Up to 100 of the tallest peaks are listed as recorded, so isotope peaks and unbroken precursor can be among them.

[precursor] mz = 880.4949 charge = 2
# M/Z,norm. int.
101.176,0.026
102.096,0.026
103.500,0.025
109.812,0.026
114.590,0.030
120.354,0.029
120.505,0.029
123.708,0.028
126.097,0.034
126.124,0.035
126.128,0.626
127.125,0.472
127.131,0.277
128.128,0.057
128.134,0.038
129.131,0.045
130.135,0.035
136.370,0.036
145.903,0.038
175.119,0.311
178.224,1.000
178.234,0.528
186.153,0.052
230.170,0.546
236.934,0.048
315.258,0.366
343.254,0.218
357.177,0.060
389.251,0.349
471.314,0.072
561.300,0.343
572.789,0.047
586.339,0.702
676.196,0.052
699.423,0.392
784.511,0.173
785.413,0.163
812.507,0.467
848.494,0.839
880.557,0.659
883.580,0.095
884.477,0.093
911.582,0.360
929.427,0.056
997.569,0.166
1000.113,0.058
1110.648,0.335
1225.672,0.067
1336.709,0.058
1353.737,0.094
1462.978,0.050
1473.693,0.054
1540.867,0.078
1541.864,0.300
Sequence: (tmt)-IQDIIVPTM(ox)DTIR (0.99)
Mods: a TMT 6/10/11-plex tag on the N-terminus and oxidation on M9; Precursor mass error: -0.0 ppm; Backbone bonds with an ion: 8 of 12; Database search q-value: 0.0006; Species: Rattus norvegicus
Peaks accounted for: reporter ion (126.124) | reporter ion (126.128) | reporter ion (127.125) | reporter ion (127.131) | reporter ion (128.128) | reporter ion (128.134) | reporter ion (129.131) | reporter ion (130.135) | y1 (175.119) | whole tag (230.170) | a1 (315.258) | b1 (343.254) | internal-QDI (357.177) | y3 (389.251) | b2 (471.314) | b3 (586.339) | b4 (699.423) | a5 (784.511) | y7-CH4SO (785.413) | b5 (812.507) | prec-CH4SO²⁺ (848.494) | a6 (883.580) | y8-CH4SO (884.477) | b6 (911.582) | y9-CH4SO (997.569) | y10-CH4SO (1110.648) | y11-CH4SO (1225.672) | b10-H2O (1353.737)

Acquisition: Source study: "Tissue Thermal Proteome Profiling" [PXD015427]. Sample source (organism): Rattus norvegicus. Digestion protease: trypsin. For these measurements the instrument was Q Exactive and fragmentation was done by HCD.